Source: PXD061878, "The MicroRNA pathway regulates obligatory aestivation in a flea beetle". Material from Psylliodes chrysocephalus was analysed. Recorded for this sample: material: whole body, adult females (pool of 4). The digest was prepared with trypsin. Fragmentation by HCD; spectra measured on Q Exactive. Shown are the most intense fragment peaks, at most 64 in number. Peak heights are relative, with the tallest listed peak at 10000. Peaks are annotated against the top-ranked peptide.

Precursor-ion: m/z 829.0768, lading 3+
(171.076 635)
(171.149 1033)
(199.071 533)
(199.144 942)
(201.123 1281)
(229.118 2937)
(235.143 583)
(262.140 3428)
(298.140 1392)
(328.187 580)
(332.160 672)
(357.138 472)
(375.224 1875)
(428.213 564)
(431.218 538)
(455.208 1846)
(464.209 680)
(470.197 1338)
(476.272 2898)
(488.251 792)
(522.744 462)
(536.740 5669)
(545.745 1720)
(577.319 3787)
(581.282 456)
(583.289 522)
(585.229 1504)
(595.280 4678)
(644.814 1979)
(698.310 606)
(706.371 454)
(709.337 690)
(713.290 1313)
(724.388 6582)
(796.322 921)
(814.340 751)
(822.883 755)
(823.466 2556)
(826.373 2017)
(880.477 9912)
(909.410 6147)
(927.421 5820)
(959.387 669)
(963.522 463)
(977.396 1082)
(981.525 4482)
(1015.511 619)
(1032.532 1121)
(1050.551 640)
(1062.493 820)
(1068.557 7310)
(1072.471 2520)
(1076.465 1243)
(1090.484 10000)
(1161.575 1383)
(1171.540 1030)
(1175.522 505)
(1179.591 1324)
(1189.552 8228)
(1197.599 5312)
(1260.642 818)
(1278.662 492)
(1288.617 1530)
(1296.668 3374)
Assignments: 171.149 internal VV-CO, 199.144 internal VV, 201.123 internal VE-CO, 229.118 internal VE, 262.140 y2+, 328.187 internal VVE, 375.224 y3+, 476.272 y4+, 577.319 y5+, 583.289 b5+, 585.229 internal PWGED, 698.310 b6+, 706.371 y6-H2O+, 724.388 y6+, 826.373 b8+, 880.477 y8+, 909.410 b9-H2O+, 927.421 b9+, 963.522 y9-H2O+, 981.525 y9+, 1050.551 y10-H2O+, 1062.493 a10+, 1068.557 y10+, 1072.471 b10-H2O+, 1090.484 b10+, 1171.540 b11-H2O+, 1179.591 y11-H2O+, 1189.552 b11+, 1197.599 y11+, 1278.662 y12-H2O+, 1288.617 b12+, 1296.668 y12+
Possible peptides: {"IPWGEDGATYVVESTGVFTTIDK": "near certain, 98%"}
Modifications: none; Molecular formula: C113H169N25O38; Calculated mass: 2484.2060 Da; Mass error: +1.0 ppm; Explained intensity: 72%; Backbone bonds with an ion: 15 of 22; Protein: Glyceraldehyde-3-phosphate dehydrogenase (PSYICH_LOCUS6819, A0A9P0CQT7); Observed mass: 2484.209 Da